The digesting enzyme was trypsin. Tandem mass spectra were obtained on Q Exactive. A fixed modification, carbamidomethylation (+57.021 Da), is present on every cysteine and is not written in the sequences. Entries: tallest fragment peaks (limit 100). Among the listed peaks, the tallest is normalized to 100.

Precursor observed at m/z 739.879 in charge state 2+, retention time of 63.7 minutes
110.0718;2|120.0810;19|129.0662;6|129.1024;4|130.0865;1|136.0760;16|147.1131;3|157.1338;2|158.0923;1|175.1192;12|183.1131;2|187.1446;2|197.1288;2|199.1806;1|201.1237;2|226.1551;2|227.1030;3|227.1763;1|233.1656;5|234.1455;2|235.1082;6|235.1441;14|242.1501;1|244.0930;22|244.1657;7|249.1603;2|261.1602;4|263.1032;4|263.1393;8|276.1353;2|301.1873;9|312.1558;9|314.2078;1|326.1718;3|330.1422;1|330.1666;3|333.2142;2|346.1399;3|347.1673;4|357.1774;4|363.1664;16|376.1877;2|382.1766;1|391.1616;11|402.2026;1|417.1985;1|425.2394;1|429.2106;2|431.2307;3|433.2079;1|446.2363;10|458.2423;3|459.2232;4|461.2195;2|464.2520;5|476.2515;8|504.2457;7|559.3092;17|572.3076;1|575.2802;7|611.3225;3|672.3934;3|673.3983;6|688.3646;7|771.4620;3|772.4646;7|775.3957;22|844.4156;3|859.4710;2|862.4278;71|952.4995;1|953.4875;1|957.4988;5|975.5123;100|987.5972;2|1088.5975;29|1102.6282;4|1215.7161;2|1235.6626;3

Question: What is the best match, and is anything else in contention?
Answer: GADFIISSIEVGDR
How sure: very strong

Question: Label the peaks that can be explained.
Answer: y9 at 975.5123, y8 at 862.4278, y10 at 1088.5975, y7 at 775.3957, b3 at 244.0930, F immonium at 120.0810, a4 at 363.1664, y1 at 175.1192, b4 at 391.1616, y4 at 446.2363, SIE-H2O internal at 312.1558, a5 at 476.2515, y5 at 575.2802, b5 at 504.2457, y6 at 688.3646, b2 at 129.0662, DF-CO internal at 235.1082, y9-H2O at 957.4988, FI-CO internal at 233.1656, FI internal at 261.1602, DF internal at 263.1032, y3 at 347.1673, SIE internal at 330.1666, y11 at 1235.6626, y8-H2O at 844.4156, DFI internal at 376.1877, IS internal at 201.1237, IS-H2O internal at 183.1131, y4-NH3 at 429.2106, IIS internal at 314.2078, II internal at 227.1763, II-CO internal at 199.1806, y3-NH3 at 330.1422, y1-NH3 at 158.0923, SSIE internal at 417.1985
Probable second peptide in the scan: VYLDTIVLPEVSK, 2+, precursor 738.42. Ions: y1 at 147.1131, y2 at 234.1455, b2 at 263.1393, y3 at 333.2142, y5 at 559.3092, y6 at 672.3934, y7 at 771.4620